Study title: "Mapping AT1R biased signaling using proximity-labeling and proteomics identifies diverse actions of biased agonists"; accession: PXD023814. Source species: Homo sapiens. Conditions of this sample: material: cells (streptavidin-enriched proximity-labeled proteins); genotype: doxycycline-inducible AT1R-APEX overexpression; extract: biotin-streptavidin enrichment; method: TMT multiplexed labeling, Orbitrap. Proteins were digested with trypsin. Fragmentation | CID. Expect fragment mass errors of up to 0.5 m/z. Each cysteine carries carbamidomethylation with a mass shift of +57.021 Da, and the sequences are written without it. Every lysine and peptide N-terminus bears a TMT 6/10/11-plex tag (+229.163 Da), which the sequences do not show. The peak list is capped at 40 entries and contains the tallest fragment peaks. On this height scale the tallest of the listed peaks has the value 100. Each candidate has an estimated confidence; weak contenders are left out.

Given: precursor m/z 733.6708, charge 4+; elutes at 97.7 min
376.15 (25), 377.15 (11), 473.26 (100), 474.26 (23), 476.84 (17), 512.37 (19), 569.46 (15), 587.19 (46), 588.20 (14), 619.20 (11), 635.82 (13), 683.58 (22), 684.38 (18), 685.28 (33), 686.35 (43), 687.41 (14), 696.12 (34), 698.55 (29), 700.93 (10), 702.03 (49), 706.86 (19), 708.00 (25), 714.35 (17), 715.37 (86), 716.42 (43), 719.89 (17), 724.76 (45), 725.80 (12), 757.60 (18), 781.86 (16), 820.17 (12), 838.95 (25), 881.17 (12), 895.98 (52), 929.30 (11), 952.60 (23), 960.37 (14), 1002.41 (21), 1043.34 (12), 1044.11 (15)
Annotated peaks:
- y1 +K, 376.15
- y2 +P, 473.26
- y4 +QN, 715.37
- y6 +TI, 929.30
- y10 2+, 685.28
- b6 2+, 476.84
- b7 2+ +A, 512.37
- b9 2+ +DV, 619.20
- b12 2+ +EPV, 781.86
- b14 2+ +LD, 895.98
- b16 2+ +LV, 1002.41
- y3 or b3, 587.19
- b13 2+ or y13-H2O 2+, 838.95
- b15 2+ or b6, 952.60
- y2 isotope, 474.26
- y4 isotope, 716.42
Best candidate: LFPHEVADVEPVLDLVTIQNPK (0.99)
Elemental formula: C130[13C]8H221N29[15N]2O38
Calculated monoisotopic mass: 2930.6523 Da
Mass error: +0.6 ppm
Backbone bonds with an ion: 9 of 21
From protein: Tubulin-specific chaperone D (TBCD, Q9BTW9)
Residues: 121-142
Organism: Homo sapiens